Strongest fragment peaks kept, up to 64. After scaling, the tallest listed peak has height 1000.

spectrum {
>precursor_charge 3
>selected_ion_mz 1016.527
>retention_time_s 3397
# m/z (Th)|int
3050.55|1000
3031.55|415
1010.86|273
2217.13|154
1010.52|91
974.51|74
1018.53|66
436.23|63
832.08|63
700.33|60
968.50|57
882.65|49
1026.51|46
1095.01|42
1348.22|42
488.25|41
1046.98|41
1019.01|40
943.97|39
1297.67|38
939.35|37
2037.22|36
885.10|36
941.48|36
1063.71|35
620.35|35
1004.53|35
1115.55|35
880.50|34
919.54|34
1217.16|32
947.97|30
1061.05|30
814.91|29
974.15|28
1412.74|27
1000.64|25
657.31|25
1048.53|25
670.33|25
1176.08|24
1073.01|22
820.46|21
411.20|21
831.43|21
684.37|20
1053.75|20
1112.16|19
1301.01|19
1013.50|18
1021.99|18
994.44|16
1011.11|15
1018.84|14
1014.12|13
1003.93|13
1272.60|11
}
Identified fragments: [(620.35, "y5"), (820.46, "y7 +SL"), (919.54, "y8 +V"), (968.50, "y16^2"), (2217.13, "y19 +PPS"), (1297.67, "y22^2 +YTL"), (831.43, "b7"), (943.97, "b16^2"), (436.23, "b4-H2O"), (700.33, "b6-H2O"), (1010.52, "precursor-H2O^3"), (1010.86, "precursor-NH3^3"), (488.25, "internal PQVY")]
Interpretation: EPQVYTLPPSREEMTKNQVSLTC(cam)LVK
Chance of being right: 0.90
Molecular formula: C132H219N35O43S2 | Calculated mass: 3046.5467 Da | Explained intensity: 26% | Bonds covered: 7 of 25 | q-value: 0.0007 | Order taken from the database: E1-V4, Y5-L7, P8-S10, R11-K16, N17-Q18, S20-L21, T22-K26

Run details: The proteins had been digested by trypsin. The measurements were made on Q Exactive.